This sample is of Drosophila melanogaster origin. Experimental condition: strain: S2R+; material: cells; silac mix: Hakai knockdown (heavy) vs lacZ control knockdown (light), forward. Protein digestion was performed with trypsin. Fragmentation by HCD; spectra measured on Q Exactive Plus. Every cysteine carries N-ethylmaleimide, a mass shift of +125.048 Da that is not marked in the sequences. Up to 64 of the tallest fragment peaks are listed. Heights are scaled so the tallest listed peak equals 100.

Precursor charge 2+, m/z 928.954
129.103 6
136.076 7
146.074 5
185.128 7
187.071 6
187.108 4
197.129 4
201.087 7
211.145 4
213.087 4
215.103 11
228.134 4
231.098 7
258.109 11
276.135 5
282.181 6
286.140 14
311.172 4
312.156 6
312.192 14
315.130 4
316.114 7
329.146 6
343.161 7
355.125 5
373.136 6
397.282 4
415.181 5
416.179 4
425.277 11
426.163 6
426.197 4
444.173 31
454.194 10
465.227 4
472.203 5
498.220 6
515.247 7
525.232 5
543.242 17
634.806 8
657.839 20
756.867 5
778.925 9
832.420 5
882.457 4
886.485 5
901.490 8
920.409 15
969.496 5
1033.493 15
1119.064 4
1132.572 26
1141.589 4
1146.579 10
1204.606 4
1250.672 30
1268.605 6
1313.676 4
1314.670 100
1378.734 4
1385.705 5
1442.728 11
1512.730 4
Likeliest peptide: VDAEGAPALLNCLM[Oxidation]YK[Label:13C(6)15N(2)]
Assignment confidence: secure, 99%
PTMs: oxidation on M14 and a heavy SILAC label on K16
Calculated monoisotopic mass: 1855.8940 Da
Cleavages seen: 9 of 15
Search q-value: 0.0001
Protein's organism: Drosophila melanogaster
Observed mass: 1855.893 Da
Fragment assignments: 136.076 (Imm-Y) | 185.128 (internal AL) | 187.071 (internal DA) | 187.108 (a_2) | 201.087 (internal AE) | 215.103 (b_2) | 228.134 (internal LN) | 258.109 (internal AEG) | 282.181 (internal PAL) | 286.140 (b_3) | 316.114 (internal DAE) | 329.146 (internal AEGA) | 373.136 (internal DAEG) | 415.181 (b_4) | 454.194 (b_5-H2O) | 465.227 (y_3) | 472.203 (b_5) | 515.247 (a_6) | 525.232 (b_6-H2O) | 543.242 (b_6) | 657.839 (y_10^2) | 920.409 (y_6) | 969.496 (y_7-CH4SO) | 1033.493 (y_7) | 1146.579 (y_8) | 1250.672 (y_10-CH4SO) | 1314.670 (y_10) | 1378.734 (y_12-CH4SO) | 1385.705 (y_11) | 1442.728 (y_12)